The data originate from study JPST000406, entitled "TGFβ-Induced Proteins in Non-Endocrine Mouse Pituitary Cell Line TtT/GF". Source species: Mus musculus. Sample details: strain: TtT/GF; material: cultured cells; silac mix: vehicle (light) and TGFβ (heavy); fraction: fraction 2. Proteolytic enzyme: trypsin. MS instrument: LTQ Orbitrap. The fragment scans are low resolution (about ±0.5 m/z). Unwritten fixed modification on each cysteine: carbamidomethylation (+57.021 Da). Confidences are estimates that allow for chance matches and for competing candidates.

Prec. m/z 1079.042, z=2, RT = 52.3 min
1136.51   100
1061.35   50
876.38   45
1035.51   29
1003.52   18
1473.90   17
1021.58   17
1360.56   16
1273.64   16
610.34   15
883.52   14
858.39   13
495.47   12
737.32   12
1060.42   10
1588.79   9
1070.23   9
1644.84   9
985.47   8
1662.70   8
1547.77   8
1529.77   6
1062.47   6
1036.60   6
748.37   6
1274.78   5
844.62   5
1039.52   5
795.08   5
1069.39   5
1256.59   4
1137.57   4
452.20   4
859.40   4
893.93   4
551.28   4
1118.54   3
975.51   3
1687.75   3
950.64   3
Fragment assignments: y4 = 495.47, y5 = 610.34, y8 = 883.52, y10 = 1039.52, y11 = 1136.51, y12 = 1273.64, y13 = 1360.56, y14 = 1473.90, y14 2+ = 737.32, y15 = 1588.79, y15 2+ = 795.08, y16 = 1687.75, y16 2+ = 844.62, y17 2+ = 893.93, y18 2+ = 950.64, b9 = 1021.58, b15 = 1547.77, b16 = 1662.70, b4-H2O = 452.20, b5-H2O = 551.28, b9-H2O = 1003.52, b15-H2O = 1529.77, b16-H2O = 1644.84, precursor-H2O 2+ = 1070.23, y11 M+1 = 1137.57
Ranked matches:
* EQIVVDLSHPGVSADDQVSR(+6)	0.99
Molecular formula: C84[13C]6H147N27O34 | Bond coverage: 12 of 19 | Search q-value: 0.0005 | Taxon: Mus musculus | Precursor neutral mass: 2156.069 Da